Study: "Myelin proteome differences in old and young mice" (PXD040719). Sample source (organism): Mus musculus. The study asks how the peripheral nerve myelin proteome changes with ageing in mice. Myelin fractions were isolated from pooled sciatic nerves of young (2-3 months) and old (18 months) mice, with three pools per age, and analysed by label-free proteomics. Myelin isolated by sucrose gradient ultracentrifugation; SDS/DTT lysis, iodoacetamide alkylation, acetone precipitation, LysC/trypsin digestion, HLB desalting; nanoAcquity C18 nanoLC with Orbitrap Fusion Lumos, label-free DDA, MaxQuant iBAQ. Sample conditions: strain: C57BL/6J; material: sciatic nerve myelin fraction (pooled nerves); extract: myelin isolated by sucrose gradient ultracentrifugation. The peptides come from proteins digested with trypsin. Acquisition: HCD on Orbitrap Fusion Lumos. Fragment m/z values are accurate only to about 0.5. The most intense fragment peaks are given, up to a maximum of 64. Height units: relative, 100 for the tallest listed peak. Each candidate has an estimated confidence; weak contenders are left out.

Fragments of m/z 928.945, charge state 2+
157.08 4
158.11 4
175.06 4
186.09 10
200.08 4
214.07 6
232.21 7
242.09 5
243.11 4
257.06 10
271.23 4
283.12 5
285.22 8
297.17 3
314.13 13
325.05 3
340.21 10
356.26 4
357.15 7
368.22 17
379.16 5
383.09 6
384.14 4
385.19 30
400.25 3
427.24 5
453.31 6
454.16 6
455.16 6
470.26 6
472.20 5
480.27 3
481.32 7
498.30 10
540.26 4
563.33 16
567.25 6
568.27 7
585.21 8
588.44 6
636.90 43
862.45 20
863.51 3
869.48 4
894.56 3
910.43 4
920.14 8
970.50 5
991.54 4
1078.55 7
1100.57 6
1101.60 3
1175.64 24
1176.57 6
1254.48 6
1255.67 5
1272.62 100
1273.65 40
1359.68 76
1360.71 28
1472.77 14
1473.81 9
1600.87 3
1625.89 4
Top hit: NAAGAISPPSEPSDAITCR, confident
Elemental formula: C76H125N23O29S; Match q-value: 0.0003; Protein: Titin (Ttn, A2ASS6); Location: 23224-23242; Species: Mus musculus
Fragment matches: y1 +R = 175.06 | y3 +TC = 379.16 | y5 +AI = 563.33 | y8 +PSD = 862.45 | y9 +E = 991.54 | y10 +S = 1078.55 | y11 +P = 1175.64 | y11(2+) = 588.44 | y12 +P = 1272.62 | y12(2+) = 636.90 | y13 +S = 1359.68 | y14 +I = 1472.77 | y16 +GA = 1600.87 | b2 +NA = 186.09 | b3 +A = 257.06 | b4 +G = 314.13 | b5 +A = 385.19 | b6 +I = 498.30 | b7 +S = 585.21 | y1-18 = 157.08 | b4-17 = 297.17 | b5-17 = 368.22 | b6-18 = 480.27 | b6-17 = 481.32 | b7-18 = 567.25 | b7-17 = 568.27 | a5 = 357.15 | a6 = 470.26 | p-18(2+) = 920.14 | y8+i = 863.51 | y11+i = 1176.57 | y12+i = 1273.65 | y13+i = 1360.71 | y14+i = 1473.81